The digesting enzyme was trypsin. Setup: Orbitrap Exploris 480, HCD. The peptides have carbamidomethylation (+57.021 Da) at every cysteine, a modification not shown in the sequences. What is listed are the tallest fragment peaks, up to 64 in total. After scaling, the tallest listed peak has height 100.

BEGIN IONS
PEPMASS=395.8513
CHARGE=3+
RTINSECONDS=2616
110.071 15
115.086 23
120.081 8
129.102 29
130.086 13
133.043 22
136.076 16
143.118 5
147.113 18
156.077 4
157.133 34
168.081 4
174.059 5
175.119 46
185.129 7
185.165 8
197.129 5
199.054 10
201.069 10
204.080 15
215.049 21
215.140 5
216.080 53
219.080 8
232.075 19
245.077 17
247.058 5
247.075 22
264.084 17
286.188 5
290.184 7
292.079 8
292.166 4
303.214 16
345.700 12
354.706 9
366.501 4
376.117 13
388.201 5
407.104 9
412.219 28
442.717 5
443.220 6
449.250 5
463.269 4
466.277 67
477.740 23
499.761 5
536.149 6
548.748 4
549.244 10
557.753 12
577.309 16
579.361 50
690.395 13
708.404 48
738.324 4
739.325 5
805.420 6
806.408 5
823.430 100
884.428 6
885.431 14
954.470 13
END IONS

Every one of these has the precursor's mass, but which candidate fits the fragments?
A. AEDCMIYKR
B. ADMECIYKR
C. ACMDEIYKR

Selected: C, ACMDEIYKR. How many b and y ions does each candidate match? 6 for A, 6 for B and 13 for C.

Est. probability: 0.99
Interpreted peaks:
  823.430 y6
  466.277 y3
  579.361 y4
  708.404 y5
  175.119 y1
  412.219 y6++
  477.740 y7++
  133.043 Imm-C(cam)
  247.075 internal MD
  232.075 b2
  264.084 internal CM-CO
  245.077 internal DE
  303.214 y2
  136.076 Imm-Y
  204.080 a2
  954.470 y7
  690.395 y5-H2O
  376.117 internal MDE
  557.753 y8++
  345.700 y5-H2O++
  549.244 y8-NH3++
  407.104 internal CMD
  354.706 y5++
  219.080 internal MD-CO
  292.079 internal CM
  290.184 y4++
  805.420 y6-H2O
  536.149 internal CMDE
  806.408 y6-NH3
  286.188 y2-NH3
  449.250 y3-NH3
  292.166 internal YK
  548.748 y8-H2O++